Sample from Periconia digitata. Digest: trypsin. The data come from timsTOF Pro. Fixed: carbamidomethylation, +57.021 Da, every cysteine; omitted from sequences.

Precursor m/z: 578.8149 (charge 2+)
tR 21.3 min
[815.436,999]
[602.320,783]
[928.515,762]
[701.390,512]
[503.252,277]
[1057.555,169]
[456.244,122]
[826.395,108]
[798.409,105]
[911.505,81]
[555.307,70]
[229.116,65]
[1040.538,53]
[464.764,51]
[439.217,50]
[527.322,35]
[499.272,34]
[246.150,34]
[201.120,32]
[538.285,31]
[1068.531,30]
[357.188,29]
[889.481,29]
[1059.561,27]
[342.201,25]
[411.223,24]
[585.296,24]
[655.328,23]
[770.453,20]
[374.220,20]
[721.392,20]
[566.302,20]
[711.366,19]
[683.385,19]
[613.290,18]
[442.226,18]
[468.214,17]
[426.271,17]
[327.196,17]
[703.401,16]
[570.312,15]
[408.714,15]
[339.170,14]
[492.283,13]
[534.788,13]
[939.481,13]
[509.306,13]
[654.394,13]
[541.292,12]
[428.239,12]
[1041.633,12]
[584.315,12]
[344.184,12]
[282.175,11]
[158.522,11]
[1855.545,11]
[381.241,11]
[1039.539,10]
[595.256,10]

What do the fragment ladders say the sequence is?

The 2+ precursor ion, m/z 578.8149, has neutral mass 1155.615 Da.

The y-ion series, read from the C-terminus, with a start of 19.018 (water plus a proton):
y2 246.150: +227.132 = a gap, perhaps A + R, or L/I + N, or Q + V
y3 374.220: +128.070 = Q
y4 503.252: +129.032 = E
y5 602.320: +99.068 = V
y6 701.390: +99.070 = V
y7 815.436: +114.046 = N
y8 928.515: +113.079 = L/I
y9 1057.555: +129.040 = E
Difference between MH+ and the last y ion: 99.07 = V

b-ion ladder, read starting at the N-terminus, from a single proton (1.007):
b2 229.116: +228.109 = a gap, perhaps D + L/I, or E + V, or M + P
b3 342.201: +113.085 = L/I
b4 456.244: +114.043 = N
b5 555.307: +99.063 = V
b6 654.394: +99.087 = V

So far the sequence reads VELNVVEQ[227.132], with masses in place of the unread parts. L is written for L/I.

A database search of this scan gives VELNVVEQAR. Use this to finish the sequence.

AR weighs 227.138, for the gap of 227.132.
The whole peptide comes to 1155.625 Da, against 1155.615 measured.

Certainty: 0.99
Labelled peaks: 815.436 (y7) | 602.320 (y5) | 928.515 (y8) | 701.390 (y6) | 503.252 (y4) | 1057.555 (y9) | 456.244 (b4) | 798.409 (y7-NH3) | 911.505 (y8-NH3) | 555.307 (b5) | 229.116 (b2) | 1040.538 (y9-NH3) | 464.764 (y8++) | 439.217 (b4-NH3) | 246.150 (y2) | 201.120 (a2) | 538.285 (b5-NH3) | 357.188 (y3-NH3) | 342.201 (b3) | 585.296 (y5-NH3) | 374.220 (y3) | 683.385 (y6-H2O) | 442.226 (NVVE internal) | 426.271 (LNVV internal) | 570.312 (p-NH3++) | 654.394 (b6) | 584.315 (y5-H2O) | 1039.539 (y9-H2O)